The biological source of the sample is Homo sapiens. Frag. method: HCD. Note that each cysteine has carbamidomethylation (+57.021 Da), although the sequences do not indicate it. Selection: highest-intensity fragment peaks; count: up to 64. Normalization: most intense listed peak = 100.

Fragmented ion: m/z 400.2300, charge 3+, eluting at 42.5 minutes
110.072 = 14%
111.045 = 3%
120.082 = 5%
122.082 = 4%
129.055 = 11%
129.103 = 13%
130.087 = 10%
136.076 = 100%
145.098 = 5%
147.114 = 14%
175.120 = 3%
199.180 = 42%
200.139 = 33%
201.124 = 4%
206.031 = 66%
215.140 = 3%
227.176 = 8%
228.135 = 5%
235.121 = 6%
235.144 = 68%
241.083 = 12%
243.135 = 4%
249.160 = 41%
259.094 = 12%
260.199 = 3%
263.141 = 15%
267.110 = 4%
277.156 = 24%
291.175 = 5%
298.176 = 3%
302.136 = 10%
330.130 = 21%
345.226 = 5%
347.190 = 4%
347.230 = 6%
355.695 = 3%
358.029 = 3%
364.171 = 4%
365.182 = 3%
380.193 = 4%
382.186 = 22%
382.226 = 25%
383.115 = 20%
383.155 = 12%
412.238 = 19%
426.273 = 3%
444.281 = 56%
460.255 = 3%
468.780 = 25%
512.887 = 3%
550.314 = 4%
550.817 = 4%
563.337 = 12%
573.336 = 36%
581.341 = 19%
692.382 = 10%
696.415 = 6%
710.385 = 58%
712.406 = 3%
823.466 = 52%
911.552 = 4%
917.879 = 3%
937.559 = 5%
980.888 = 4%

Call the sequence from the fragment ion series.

Neutral mass 1197.668 Da (precursor m/z 400.2300, 3+).

Start at 19.018 (water plus a proton) and follow the y series from the C-terminus:
y1 147.114: +128.096 = K
y2 260.199: +113.085 = L/I
y3 347.230: +87.031 = S
y4 444.281: +97.051 = P
y5 581.341: +137.060 = H
y6 710.385: +129.044 = E
y7 823.466: +113.081 = L/I
Subtract the last y ion from the whole peptide (MH+): 375.21 = an open gap

Partial sequence: [375.21 Da]LEHPSLK. Each L may be isoleucine.

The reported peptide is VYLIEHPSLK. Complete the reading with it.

375.21 Da is VYL, whose residues add up to 375.216.
Total: 1197.676 Da calculated, 1197.668 Da from the precursor.

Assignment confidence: fairly high, 90%
Matched peaks:
110.072	H immonium
129.103	y1-H2O
130.087	y1-NH3
136.076	Y immonium
147.114	y1
199.180	int(LI-CO)
201.124	int(SL)
215.140	int(IE-CO)
227.176	int(LI)
235.121	int(HP)
235.144	a2
243.135	int(IE)
249.160	int(YL-CO)
260.199	y2
263.141	b2
267.110	int(EH)
277.156	int(YL)
291.175	y5²⁺
298.176	int(PSL)
347.230	y3
355.695	y6²⁺
380.193	int(IEH)
412.238	y7²⁺
426.273	y4-H2O
444.281	y4
468.780	y8²⁺
550.314	y9²⁺
550.817	y9²⁺ 13C
563.337	y5-H2O
581.341	y5
692.382	y6-H2O
710.385	y6
823.466	y7